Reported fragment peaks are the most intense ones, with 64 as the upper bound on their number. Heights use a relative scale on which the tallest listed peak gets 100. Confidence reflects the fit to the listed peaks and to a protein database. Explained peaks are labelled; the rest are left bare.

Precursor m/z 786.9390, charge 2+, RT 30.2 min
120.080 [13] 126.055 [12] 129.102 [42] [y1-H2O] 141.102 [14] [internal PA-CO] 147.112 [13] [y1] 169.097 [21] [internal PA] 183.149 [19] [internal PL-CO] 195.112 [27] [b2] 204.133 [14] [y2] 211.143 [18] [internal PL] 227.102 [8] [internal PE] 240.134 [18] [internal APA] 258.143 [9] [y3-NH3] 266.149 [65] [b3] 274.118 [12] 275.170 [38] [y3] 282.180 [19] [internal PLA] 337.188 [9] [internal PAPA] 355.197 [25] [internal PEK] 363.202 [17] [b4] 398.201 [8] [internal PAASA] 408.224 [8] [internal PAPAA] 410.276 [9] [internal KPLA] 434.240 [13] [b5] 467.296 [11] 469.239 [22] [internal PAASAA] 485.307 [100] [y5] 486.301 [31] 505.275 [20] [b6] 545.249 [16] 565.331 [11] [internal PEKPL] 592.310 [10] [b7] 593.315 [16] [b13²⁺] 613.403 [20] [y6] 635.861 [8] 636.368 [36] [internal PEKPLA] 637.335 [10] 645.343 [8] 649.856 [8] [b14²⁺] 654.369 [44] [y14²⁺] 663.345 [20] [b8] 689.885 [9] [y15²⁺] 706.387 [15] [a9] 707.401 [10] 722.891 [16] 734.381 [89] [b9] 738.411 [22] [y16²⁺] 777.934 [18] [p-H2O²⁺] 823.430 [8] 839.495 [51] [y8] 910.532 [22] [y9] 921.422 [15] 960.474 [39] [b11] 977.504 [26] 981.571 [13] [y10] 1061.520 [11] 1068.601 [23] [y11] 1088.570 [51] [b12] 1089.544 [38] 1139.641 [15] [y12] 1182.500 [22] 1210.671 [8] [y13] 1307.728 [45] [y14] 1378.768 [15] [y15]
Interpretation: PPAPAASAAPEKPLAGK (99%)
Modified residues: none | Chemical formula: C71H117N19O21 | Mass error: -2.3 ppm | Intensity explained: 81% | Bonds covered: 15 of 16 | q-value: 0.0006 | Protein: Histone H1.1 (H1-1, Q02539) | Position in protein: 6-22 | Observed mass: 1571.863 Da | Peptide ends: one end was not made by the enzyme | Order not fixed by the main ion series: P10-E11

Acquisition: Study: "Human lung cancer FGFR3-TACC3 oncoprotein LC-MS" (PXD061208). The sample derives from Homo sapiens. RIPA lysis, anti-FLAG M2 bead immunoprecipitation, FASP trypsin digestion; nanoLC (C18, 60 min gradient) on Orbitrap Exploris 480 with FAIMS (-40/-60 V), DDA HCD, label-free. Recorded for this sample: strain: A549; material: cell lysate immunoprecipitate; genotype: FGFR3 overexpression; extract: anti-FLAG immunoprecipitation. Protease: trypsin. Instrument: Orbitrap Exploris 480; fragmentation: HCD.